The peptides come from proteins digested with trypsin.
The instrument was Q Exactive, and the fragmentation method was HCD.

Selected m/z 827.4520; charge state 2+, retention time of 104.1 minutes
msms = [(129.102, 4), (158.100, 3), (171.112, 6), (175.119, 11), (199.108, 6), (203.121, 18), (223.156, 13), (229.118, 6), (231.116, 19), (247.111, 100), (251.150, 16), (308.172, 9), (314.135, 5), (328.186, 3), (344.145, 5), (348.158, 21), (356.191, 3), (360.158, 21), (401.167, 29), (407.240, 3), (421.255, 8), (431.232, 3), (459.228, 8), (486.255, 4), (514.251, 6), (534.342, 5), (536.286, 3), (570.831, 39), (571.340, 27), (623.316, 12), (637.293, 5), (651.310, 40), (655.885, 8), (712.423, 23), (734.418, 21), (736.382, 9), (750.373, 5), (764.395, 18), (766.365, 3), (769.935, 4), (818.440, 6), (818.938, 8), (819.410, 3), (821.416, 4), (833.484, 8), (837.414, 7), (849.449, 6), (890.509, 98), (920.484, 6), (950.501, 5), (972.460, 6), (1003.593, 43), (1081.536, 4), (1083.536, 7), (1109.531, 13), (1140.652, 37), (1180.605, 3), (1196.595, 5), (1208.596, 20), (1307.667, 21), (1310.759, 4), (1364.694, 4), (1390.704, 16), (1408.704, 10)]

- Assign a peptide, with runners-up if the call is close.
  DDIGIHIGVYPSVLR [0.99]

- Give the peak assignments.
  175.12 [y1], 734.42 [y6], 833.48 [y7], 890.51 [y8], 1003.59 [y9], 1140.65 [y10], 570.83 [y10 2+], 1310.76 [y12], 655.89 [y12 2+], 712.42 [y13 2+], 769.94 [y14 2+], 344.15 [b3], 401.17 [b4], 514.25 [b5], 651.31 [b6], 764.40 [b7], 821.42 [b8], 920.48 [b9], 1180.61 [b11], 486.26 [a5], 623.32 [a6], 818.44 [precursor-H2O 2+], 818.94 [precursor-NH3 2+], 171.11 [int IG], 223.16 [int IH-CO], 229.12 [int DI], 251.15 [int IH], 308.17 [int GIH], 348.16 [int YPS], 407.24 [int HIGV], 421.26 [int IGIH]

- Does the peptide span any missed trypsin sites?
  Zero.